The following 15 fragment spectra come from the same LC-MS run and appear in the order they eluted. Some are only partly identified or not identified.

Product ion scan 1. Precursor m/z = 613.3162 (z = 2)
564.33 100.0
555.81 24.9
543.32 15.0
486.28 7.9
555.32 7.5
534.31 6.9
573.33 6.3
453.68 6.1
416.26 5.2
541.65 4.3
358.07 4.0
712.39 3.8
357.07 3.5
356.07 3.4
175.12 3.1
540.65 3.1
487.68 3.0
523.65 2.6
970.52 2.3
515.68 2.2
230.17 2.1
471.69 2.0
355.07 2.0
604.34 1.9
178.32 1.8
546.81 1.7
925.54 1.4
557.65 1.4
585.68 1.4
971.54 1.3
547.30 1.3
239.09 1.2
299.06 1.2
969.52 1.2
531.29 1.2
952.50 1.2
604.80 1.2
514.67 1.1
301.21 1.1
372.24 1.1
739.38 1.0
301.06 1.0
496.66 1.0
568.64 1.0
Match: (+229.16)-AAS(+79.97)RDQLR [firm]
Peak labels:
- 175.12: y1
- 416.26: y3
- 531.29: y4
- 301.21: b1
- 372.24: b2
- 712.39: b5-H3PO4
- 564.33: parent-H3PO4++
- 604.80: parent-NH3++
- 230.17: intact tag

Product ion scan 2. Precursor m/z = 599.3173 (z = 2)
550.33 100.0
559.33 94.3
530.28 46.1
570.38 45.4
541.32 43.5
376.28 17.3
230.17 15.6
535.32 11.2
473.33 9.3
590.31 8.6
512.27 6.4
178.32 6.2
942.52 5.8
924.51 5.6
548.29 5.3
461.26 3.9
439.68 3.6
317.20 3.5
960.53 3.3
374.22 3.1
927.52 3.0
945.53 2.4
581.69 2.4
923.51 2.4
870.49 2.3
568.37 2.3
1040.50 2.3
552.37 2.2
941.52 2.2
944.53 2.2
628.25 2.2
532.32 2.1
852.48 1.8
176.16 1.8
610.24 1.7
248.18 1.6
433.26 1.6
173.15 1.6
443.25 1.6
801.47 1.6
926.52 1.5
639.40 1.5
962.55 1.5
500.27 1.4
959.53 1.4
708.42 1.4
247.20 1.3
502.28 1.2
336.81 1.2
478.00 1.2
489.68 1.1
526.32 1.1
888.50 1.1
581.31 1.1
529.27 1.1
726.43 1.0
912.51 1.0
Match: (+229.16)-SGSS(+79.97)PPK(+229.16) [firm]
Peak labels:
- 376.28: y1
- 473.33: y2
- 570.38: y3
- 317.20: b1
- 374.22: b2
- 461.26: b3
- 628.25: b4
- 552.37: y3-H2O
- 639.40: y4-H3PO4
- 726.43: y5-H3PO4
- 443.25: b3-H2O
- 530.28: b4-H3PO4
- 610.24: b4-H2O
- 433.26: a3
- 550.33: parent-H3PO4++
- 590.31: parent-H2O++
- 230.17: intact tag

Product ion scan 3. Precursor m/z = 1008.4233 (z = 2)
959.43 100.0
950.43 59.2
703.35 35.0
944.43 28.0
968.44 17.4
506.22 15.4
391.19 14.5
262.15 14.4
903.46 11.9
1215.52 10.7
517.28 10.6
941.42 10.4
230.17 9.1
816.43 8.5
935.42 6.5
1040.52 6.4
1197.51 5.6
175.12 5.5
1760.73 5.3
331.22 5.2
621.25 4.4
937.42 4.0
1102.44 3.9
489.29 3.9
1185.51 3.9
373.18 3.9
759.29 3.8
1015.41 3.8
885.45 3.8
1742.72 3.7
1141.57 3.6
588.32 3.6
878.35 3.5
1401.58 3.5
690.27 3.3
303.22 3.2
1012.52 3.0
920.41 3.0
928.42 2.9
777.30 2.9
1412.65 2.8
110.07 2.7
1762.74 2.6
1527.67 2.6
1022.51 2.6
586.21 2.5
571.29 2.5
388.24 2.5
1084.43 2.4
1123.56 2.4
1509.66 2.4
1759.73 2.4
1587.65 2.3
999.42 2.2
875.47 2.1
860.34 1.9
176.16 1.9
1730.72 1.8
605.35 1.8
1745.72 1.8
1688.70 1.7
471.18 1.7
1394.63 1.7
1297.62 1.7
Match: (+229.16)-TGEADLSHTSS(+79.97)DDESR [fair]; (+229.16)-TGEADLSHTS(+79.97)SDDESR [speculative]
Peak labels for the leading candidate:
- 175.12: y1
- 262.15: y2
- 391.19: y3
- 506.22: y4
- 621.25: y5
- 331.22: b1
- 388.24: b2
- 517.28: b3
- 588.32: b4
- 703.35: b5
- 816.43: b6
- 903.46: b7
- 1040.52: b8
- 1141.57: b9
- 571.29: b9++
- 373.18: y3-H2O
- 690.27: y6-H3PO4
- 777.30: y7-H3PO4
- 878.35: y8-H3PO4
- 1015.41: y9-H3PO4
- 1102.44: y10-H3PO4
- 1215.52: y11-H3PO4
- 1401.58: y13-H3PO4
- 1587.65: y15-H3PO4
- 885.45: b7-H2O
- 1022.51: b8-H2O
- 1123.56: b9-H2O
- 1297.62: b11-H3PO4
- 1412.65: b12-H3PO4
- 1527.67: b13-H3PO4
- 303.22: a1
- 489.29: a3
- 875.47: a7
- 1012.52: a8
- 959.43: parent-H3PO4++
- 999.42: parent-H2O++
- 110.07: imm. H
- 230.17: intact tag

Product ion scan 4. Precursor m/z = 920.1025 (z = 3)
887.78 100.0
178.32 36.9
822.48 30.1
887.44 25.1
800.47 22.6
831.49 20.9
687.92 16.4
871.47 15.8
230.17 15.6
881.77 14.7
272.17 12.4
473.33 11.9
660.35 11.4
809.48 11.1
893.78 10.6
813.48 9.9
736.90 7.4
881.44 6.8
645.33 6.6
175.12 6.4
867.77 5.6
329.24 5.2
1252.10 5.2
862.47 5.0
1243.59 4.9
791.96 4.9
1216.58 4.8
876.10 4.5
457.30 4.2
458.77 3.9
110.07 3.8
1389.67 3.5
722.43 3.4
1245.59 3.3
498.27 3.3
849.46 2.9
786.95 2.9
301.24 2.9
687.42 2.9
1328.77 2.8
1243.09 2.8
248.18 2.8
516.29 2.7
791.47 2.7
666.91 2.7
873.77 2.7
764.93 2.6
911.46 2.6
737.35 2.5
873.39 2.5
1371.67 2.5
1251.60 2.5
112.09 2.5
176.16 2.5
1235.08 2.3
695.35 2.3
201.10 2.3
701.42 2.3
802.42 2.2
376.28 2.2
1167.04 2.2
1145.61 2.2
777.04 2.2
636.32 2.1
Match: (+229.16)-VQSQEETRSDEEDRAS(+79.97)EPK(+229.16) [fair]; (+229.16)-VQSQEETRS(+79.97)DEEDRASEPK(+229.16) [speculative]
Peak labels for the leading candidate:
- 376.28: y1
- 473.33: y2
- 329.24: b1
- 457.30: b2
- 1389.67: b10
- 695.35: b10++
- 636.32: y9-H3PO4++
- 737.35: y11-H3PO4++
- 1371.67: b10-H2O
- 301.24: a1
- 887.44: parent-H3PO4+++
- 112.09: imm. R-NH3
- 230.17: intact tag

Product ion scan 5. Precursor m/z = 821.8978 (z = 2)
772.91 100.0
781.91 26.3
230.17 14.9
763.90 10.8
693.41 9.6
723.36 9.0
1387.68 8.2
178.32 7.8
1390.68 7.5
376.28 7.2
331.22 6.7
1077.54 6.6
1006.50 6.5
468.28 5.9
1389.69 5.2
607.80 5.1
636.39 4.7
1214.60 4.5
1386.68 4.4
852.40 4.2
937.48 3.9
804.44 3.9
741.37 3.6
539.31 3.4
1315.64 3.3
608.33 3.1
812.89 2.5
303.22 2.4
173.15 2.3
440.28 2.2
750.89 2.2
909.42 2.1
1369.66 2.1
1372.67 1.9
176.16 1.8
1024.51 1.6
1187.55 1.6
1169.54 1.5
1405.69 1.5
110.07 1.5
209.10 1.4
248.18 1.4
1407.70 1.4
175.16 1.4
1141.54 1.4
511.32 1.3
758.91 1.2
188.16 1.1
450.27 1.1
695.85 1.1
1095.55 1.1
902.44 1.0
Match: (+229.16)-THAS(+79.97)DEGPYK(+229.16) [firm]
Peak labels:
- 376.28: y1
- 636.39: y3
- 693.41: y4
- 937.48: y6
- 331.22: b1
- 468.28: b2
- 539.31: b3
- 804.44: y5-H2O
- 1006.50: y7-H3PO4
- 1077.54: y8-H3PO4
- 1214.60: y9-H3PO4
- 607.80: y9-H3PO4++
- 450.27: b2-H2O
- 608.33: b4-H3PO4
- 723.36: b5-H3PO4
- 852.40: b6-H3PO4
- 909.42: b7-H3PO4
- 1169.54: b9-H3PO4
- 303.22: a1
- 440.28: a2
- 511.32: a3
- 772.91: parent-H3PO4++
- 812.89: parent-H2O++
- 209.10: int HA
- 110.07: imm. H
- 230.17: intact tag

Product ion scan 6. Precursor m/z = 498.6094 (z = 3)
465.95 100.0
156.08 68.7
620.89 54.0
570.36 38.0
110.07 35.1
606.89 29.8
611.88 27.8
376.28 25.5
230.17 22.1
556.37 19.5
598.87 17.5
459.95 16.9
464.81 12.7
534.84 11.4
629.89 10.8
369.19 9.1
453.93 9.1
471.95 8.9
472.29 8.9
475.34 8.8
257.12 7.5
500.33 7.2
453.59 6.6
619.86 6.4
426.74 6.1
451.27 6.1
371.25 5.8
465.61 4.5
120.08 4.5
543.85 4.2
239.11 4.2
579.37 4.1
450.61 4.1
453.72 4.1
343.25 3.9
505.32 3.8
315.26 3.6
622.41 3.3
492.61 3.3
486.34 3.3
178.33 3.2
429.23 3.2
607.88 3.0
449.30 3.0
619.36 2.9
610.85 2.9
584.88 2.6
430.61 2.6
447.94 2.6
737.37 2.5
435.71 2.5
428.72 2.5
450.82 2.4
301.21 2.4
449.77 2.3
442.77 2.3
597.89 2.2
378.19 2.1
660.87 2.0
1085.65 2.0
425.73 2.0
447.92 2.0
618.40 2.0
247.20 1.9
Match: (+229.16)-LEVK(+229.16)AS(+79.97)ATH [good]
Peak labels:
- 156.08: y1
- 257.12: y2
- 343.25: b1
- 472.29: b2
- 464.81: b4++
- 500.33: b5++
- 239.11: y2-H2O
- 534.84: b6-H3PO4++
- 570.36: b7-H3PO4++
- 620.89: b8-H3PO4++
- 660.87: b8-H2O++
- 315.26: a1
- 465.95: parent-H3PO4+++
- 492.61: parent-H2O+++
- 110.07: imm. H
- 230.17: intact tag

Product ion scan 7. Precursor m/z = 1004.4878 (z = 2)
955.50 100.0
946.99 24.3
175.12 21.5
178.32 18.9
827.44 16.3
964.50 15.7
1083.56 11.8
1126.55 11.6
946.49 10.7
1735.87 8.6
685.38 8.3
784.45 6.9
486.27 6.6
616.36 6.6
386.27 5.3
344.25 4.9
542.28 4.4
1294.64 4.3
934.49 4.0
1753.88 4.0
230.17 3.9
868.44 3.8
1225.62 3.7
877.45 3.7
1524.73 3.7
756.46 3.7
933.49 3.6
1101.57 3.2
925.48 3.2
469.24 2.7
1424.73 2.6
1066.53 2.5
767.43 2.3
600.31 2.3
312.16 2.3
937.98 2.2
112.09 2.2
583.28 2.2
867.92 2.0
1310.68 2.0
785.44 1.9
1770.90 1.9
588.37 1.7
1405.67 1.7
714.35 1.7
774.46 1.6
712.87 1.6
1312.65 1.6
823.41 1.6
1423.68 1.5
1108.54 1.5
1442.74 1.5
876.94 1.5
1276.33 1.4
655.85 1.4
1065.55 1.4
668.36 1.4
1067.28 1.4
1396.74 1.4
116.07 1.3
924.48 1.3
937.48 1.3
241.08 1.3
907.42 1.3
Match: (+229.16)-RTES(+79.97)VPSDINNPVDR [good]; (+229.16)-RT(+79.97)ESVPSDINNPVDR [speculative]
Peak labels for the leading candidate:
- 175.12: y1
- 486.27: y4
- 600.31: y5
- 714.35: y6
- 827.44: y7
- 1126.55: y10
- 1225.62: y11
- 386.27: b1
- 616.36: b3
- 469.24: y4-NH3
- 583.28: y5-NH3
- 1108.54: y10-H2O
- 1423.68: y13-H3PO4
- 1524.73: y14-H3PO4
- 685.38: b4-H3PO4
- 784.45: b5-H3PO4
- 1083.56: b8-H3PO4
- 542.28: b8-H3PO4++
- 1310.68: b10-H3PO4
- 655.85: b10-H3PO4++
- 1424.73: b11-H3PO4
- 712.87: b11-H3PO4++
- 1735.87: b14-H3PO4
- 868.44: b14-H3PO4++
- 588.37: a3
- 955.50: parent-H3PO4++
- 312.16: int PVD
- 112.09: imm. R-NH3
- 230.17: intact tag

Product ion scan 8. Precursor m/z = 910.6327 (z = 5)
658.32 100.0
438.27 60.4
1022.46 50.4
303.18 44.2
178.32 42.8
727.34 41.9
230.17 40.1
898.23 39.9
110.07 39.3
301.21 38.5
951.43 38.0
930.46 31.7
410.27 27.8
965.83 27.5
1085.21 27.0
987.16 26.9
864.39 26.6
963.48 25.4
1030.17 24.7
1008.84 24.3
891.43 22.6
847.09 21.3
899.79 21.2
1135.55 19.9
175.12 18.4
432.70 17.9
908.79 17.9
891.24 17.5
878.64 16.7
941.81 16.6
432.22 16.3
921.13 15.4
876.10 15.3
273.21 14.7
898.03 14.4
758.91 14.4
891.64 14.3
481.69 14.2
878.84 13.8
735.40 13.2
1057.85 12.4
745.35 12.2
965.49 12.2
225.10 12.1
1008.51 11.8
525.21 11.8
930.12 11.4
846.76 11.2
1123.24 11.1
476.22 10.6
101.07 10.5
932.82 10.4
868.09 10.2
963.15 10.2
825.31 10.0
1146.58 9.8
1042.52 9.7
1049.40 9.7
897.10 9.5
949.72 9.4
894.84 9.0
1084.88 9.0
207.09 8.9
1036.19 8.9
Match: (+229.16)-AHPAEM(+15.99)PK(+229.16)EDSTTFANREDSVVAETQLASHS(+79.97)PEEQR [good]
Peak labels:
- 175.12: y1
- 303.18: y2
- 432.22: y3
- 658.32: y5
- 825.31: y6
- 481.69: y7++
- 1049.40: y8
- 525.21: y8++
- 301.21: b1
- 438.27: b2
- 735.40: b5
- 868.09: b19+++
- 897.10: b20+++
- 930.12: b21+++
- 963.15: b22+++
- 727.34: y6-H3PO4
- 864.39: y7-H3PO4
- 432.70: y7-H3PO4++
- 951.43: y8-H3PO4
- 476.22: y8-H3PO4++
- 1022.46: y9-H3PO4
- 1135.55: y10-H3PO4
- 273.21: a1
- 410.27: a2
- 207.09: int SH-H2O
- 225.10: int SH
- 101.07: imm. Q
- 110.07: imm. H
- 230.17: intact tag
- 930.46: b21+++ isotope
- 963.48: b22+++ isotope

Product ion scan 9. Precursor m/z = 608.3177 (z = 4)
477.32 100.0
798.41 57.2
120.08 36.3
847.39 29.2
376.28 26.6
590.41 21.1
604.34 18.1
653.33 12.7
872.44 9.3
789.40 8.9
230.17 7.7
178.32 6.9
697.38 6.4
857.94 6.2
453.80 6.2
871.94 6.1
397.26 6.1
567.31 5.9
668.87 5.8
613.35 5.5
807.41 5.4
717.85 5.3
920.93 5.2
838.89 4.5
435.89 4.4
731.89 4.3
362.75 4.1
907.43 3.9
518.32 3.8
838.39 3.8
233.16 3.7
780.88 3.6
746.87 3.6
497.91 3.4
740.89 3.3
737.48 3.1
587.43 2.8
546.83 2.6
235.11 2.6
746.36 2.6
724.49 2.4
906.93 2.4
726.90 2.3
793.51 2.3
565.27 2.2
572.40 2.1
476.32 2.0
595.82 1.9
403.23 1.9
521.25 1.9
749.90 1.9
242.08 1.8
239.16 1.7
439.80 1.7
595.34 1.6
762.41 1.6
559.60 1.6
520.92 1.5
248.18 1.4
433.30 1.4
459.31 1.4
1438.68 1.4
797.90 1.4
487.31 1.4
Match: (+229.16)-K(+229.16)HS(+79.97)LEGDEGSDFITK(+229.16) [firm]
Peak labels:
- 376.28: y1
- 477.32: y2
- 239.16: y2++
- 590.41: y3
- 737.48: y4
- 587.43: b1
- 724.49: b2
- 362.75: b2++
- 567.31: b5++
- 595.82: b6++
- 653.33: b7++
- 435.89: b7+++
- 717.85: b8++
- 746.36: b9++
- 497.91: b9+++
- 847.39: b11++
- 565.27: b11+++
- 920.93: b12++
- 459.31: y2-H2O
- 572.40: y3-H2O
- 793.51: b3-H3PO4
- 397.26: b3-H3PO4++
- 453.80: b4-H3PO4++
- 518.32: b5-H3PO4++
- 546.83: b6-H3PO4++
- 604.34: b7-H3PO4++
- 668.87: b8-H3PO4++
- 697.38: b9-H3PO4++
- 740.89: b10-H3PO4++
- 780.88: b10-H2O++
- 798.41: b11-H3PO4++
- 838.39: b11-H2O++
- 871.94: b12-H3PO4++
- 120.08: imm. F
- 230.17: intact tag
- 746.87: b9++ isotope
- 838.89: b11-H2O++ isotope
- 872.44: b12-H3PO4++ isotope

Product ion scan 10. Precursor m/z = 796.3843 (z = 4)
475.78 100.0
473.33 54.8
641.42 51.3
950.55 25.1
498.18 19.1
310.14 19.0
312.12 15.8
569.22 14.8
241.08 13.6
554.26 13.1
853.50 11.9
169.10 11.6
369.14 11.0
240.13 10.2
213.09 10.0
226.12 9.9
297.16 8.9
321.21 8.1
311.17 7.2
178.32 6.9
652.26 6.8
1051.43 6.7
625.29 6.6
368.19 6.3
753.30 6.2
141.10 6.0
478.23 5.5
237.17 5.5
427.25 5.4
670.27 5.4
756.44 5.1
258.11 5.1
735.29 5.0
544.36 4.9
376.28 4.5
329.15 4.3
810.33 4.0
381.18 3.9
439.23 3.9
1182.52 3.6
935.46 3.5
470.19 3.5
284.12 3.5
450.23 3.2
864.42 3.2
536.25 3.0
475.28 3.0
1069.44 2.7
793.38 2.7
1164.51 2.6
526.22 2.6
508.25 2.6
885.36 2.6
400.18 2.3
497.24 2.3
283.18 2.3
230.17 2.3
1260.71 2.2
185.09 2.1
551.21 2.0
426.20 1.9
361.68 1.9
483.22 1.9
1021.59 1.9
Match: (+42.01)-S(+79.97)EAGEATTGGTTLPQAAADAPAAAPPDPAPK(+229.16) [firm]
Peak labels:
- 376.28: y1
- 473.33: y2
- 237.17: y2++
- 544.36: y3
- 641.42: y4
- 321.21: y4++
- 756.44: y5
- 853.50: y6
- 427.25: y6++
- 950.55: y7
- 475.78: y7++
- 1021.59: y8
- 1260.71: y11
- 241.08: b2-H3PO4
- 312.12: b3-H3PO4
- 369.14: b4-H3PO4
- 498.18: b5-H3PO4
- 569.22: b6-H3PO4
- 670.27: b7-H3PO4
- 885.36: b10-H3PO4
- 141.10: int AP-CO
- 169.10: int AP
- 185.09: int PD-CO
- 213.09: int PD
- 226.12: int PQ
- 240.13: int APA
- 258.11: int EAG
- 284.12: int DAP
- 297.16: int PQA
- 310.14: int PPD
- 311.17: int APAA
- 329.15: int AGEA
- 368.19: int PQAA
- 381.18: int APPD
- 439.23: int PQAAA
- 478.23: int PPDPA
- 554.26: int PQAAAD
- 230.17: intact tag

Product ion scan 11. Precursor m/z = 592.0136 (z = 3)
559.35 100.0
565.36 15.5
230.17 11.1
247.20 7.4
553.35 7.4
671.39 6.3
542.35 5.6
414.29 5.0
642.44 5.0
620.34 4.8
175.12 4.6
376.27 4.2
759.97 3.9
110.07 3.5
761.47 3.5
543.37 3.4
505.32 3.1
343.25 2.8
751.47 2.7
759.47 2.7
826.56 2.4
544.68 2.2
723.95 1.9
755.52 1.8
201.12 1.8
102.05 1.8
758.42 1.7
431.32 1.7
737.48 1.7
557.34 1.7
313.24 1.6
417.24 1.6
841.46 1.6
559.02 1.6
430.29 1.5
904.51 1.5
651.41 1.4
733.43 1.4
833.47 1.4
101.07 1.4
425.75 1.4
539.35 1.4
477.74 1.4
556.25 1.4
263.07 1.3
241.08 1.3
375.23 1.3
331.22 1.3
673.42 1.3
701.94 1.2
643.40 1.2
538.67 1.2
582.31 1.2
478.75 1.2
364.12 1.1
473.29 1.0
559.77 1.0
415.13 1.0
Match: (+229.16)-TVLVIAHRLS(+79.97)TVR [firm]
Peak labels:
- 175.12: y1
- 375.23: y3
- 331.22: b1
- 430.29: b2
- 543.37: b3
- 642.44: b4
- 755.52: b5
- 826.56: b6
- 557.34: y5-H3PO4
- 425.75: y7-H3PO4++
- 673.42: y12-H3PO4++
- 651.41: b10-H3PO4++
- 701.94: b11-H3PO4++
- 751.47: b12-H3PO4++
- 559.35: parent-H3PO4+++
- 201.12: int TV
- 110.07: imm. H
- 230.17: intact tag

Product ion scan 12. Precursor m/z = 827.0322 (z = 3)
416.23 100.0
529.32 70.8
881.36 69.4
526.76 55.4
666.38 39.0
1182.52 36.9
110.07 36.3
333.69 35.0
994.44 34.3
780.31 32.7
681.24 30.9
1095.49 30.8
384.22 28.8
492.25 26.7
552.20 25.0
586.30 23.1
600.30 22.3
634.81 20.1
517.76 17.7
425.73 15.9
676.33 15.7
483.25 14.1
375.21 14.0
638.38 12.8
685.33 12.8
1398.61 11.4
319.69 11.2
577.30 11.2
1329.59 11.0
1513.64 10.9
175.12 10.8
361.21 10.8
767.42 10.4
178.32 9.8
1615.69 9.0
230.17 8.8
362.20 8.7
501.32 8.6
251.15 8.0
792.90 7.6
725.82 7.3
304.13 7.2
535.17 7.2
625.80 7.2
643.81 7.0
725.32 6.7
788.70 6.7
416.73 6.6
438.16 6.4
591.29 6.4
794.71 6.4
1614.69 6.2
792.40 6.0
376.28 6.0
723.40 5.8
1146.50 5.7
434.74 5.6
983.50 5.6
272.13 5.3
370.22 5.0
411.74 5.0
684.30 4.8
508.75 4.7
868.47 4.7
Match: (+229.16)-ADIHTTDS(+79.97)FSTLTVENC(+45.99)NR [firm]
Peak labels:
- 175.12: y1
- 438.16: y3
- 552.20: y4
- 681.24: y5
- 780.31: y6
- 881.36: y7
- 994.44: y8
- 1095.49: y9
- 1182.52: y10
- 1329.59: y11
- 416.23: b2
- 529.32: b3
- 666.38: b4
- 333.69: b4++
- 767.42: b5
- 384.22: b5++
- 868.47: b6
- 434.74: b6++
- 983.50: b7
- 492.25: b7++
- 272.13: y2-NH3
- 535.17: y4-NH3
- 1398.61: y12-H3PO4
- 1513.64: y13-H3PO4
- 1614.69: y14-H3PO4
- 375.21: b5-H2O++
- 425.73: b6-H2O++
- 483.25: b7-H2O++
- 526.76: b8-H3PO4++
- 600.30: b9-H3PO4++
- 643.81: b10-H3PO4++
- 501.32: a3
- 638.38: a4
- 251.15: int IH
- 110.07: imm. H
- 230.17: intact tag
- 1615.69: y14-H3PO4 isotope

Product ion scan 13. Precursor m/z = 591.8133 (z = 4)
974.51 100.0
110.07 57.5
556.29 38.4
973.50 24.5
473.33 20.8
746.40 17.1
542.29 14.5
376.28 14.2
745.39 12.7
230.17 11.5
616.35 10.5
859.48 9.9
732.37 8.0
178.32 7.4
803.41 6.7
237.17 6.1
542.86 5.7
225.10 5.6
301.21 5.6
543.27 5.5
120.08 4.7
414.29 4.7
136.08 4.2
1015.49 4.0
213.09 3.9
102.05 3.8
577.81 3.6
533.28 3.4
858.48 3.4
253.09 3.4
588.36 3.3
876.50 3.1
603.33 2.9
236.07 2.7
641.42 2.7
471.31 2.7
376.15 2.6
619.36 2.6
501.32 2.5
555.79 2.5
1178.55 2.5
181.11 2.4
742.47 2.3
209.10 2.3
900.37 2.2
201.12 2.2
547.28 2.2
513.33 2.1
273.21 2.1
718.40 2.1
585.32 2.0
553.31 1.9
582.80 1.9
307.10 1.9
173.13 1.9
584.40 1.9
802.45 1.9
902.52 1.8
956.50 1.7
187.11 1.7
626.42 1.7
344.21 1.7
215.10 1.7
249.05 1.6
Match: (+229.16)-NTGTEAPDYLATVDVDPK(+229.16) [firm]
Peak labels:
- 376.28: y1
- 473.33: y2
- 237.17: y2++
- 588.36: y3
- 802.45: y5
- 344.21: b1
- 603.33: b4
- 732.37: b5
- 803.41: b6
- 1015.49: b8
- 1178.55: b9
- 585.32: b4-H2O
- 102.05: imm. E
- 136.08: imm. Y
- 230.17: intact tag

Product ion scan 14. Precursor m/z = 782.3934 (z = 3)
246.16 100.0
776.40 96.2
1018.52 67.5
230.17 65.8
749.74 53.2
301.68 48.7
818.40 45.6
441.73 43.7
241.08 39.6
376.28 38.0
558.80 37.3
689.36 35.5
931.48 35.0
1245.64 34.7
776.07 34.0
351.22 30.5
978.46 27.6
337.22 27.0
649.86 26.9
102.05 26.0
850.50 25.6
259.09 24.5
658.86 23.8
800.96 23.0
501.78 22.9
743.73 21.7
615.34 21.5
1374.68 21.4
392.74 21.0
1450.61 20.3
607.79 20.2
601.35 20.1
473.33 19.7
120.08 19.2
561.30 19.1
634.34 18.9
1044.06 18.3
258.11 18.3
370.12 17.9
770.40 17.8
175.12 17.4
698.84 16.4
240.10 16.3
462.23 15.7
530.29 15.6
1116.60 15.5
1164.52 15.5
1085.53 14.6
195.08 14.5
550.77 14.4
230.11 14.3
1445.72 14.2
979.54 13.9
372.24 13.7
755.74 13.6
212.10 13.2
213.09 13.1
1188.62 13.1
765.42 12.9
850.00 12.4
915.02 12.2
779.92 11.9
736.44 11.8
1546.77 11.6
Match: (+229.16)-RFS(+79.97)VTAEGGLSLEQVTDAR [firm]
Peak labels:
- 175.12: y1
- 246.16: y2
- 462.23: y4
- 561.30: y5
- 689.36: y6
- 818.40: y7
- 931.48: y8
- 1018.52: y9
- 1188.62: y11
- 1245.64: y12
- 1374.68: y13
- 1445.72: y14
- 1546.77: y15
- 550.77: b7++
- 607.79: b9++
- 301.68: b3-H3PO4++
- 351.22: b4-H3PO4++
- 441.73: b5-H2O++
- 501.78: b7-H3PO4++
- 530.29: b8-H3PO4++
- 1116.60: b9-H3PO4
- 558.80: b9-H3PO4++
- 615.34: b10-H3PO4++
- 658.86: b11-H3PO4++
- 698.84: b11-H2O++
- 779.92: b13-H3PO4++
- 749.74: parent-H3PO4+++
- 230.11: int EQ-CO
- 240.10: int EQ-H2O
- 258.11: int EQ
- 102.05: imm. E
- 120.08: imm. F
- 230.17: intact tag

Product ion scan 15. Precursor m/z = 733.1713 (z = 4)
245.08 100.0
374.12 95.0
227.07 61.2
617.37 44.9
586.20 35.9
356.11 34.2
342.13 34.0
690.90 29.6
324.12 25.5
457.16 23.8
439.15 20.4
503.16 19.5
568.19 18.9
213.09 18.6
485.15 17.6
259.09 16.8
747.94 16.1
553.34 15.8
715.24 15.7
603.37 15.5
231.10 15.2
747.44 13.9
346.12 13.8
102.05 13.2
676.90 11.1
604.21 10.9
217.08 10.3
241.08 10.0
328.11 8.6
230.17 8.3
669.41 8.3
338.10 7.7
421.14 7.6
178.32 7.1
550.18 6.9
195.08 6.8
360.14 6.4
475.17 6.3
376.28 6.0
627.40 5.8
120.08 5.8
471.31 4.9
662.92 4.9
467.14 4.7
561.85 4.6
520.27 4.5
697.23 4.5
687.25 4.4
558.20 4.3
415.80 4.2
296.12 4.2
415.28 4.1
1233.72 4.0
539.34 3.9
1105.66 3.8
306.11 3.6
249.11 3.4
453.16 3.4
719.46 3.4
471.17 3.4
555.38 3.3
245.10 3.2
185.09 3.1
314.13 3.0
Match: (+229.16)-QIPTPEDAVTILAGSPLS(+79.97)PK(+229.16)K(+229.16) [fair]; (+229.16)-QIPTPEDAVTILAGS(+79.97)PLSPK(+229.16)K(+229.16) [speculative]
Peak labels for the leading candidate:
- 376.28: y1
- 415.80: y3++
- 471.31: b2
- 669.41: b4
- 555.38: y6-H3PO4++
- 627.40: y8-H3PO4++
- 662.92: y9-H3PO4++
- 719.46: y10-H3PO4++
- 102.05: imm. E
- 230.17: intact tag

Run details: Sample organism: Mus musculus. Digestion was done with trypsin. Instrument used: Orbitrap Fusion Lumos.